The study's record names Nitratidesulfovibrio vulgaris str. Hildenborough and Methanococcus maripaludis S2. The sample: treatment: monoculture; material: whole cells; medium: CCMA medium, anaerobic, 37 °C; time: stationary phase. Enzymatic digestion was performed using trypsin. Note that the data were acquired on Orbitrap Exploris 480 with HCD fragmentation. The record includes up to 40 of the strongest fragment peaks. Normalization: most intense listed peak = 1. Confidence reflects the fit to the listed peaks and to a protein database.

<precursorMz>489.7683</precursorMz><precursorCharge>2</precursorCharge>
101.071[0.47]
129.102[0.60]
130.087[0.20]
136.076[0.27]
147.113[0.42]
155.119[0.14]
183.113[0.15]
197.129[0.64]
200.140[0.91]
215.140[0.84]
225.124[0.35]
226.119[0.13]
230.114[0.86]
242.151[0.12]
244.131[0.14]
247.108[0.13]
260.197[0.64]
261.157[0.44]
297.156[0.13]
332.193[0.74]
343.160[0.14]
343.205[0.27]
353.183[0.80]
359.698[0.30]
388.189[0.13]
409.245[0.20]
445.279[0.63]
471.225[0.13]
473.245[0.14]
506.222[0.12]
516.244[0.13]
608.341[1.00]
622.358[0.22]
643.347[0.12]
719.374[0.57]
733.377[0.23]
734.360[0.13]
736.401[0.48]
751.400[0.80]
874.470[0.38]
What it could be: {"ELQYLANK": 0.99}
Molecular formula: C44H71N11O14
Precursor mass error: +3.9 ppm
Matched intensity: 54%
Cleavages seen: 6 of 7
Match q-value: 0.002
Species: Methanococcus maripaludis
Order not fixed by the main ion series: E1-L2
Peak labels:
  101.071 Imm-Q
  129.102 y1-18
  130.087 y1-17
  136.076 Imm-Y
  147.113 y1
  215.140 a2
  225.124 b2-18
  242.151 internal-LQ
  244.131 y2-17
  261.157 y2
  332.193 y3
  353.183 b3-18
  445.279 y4
  516.244 b4-18
  608.341 y5
  719.374 y6-17
  736.401 y6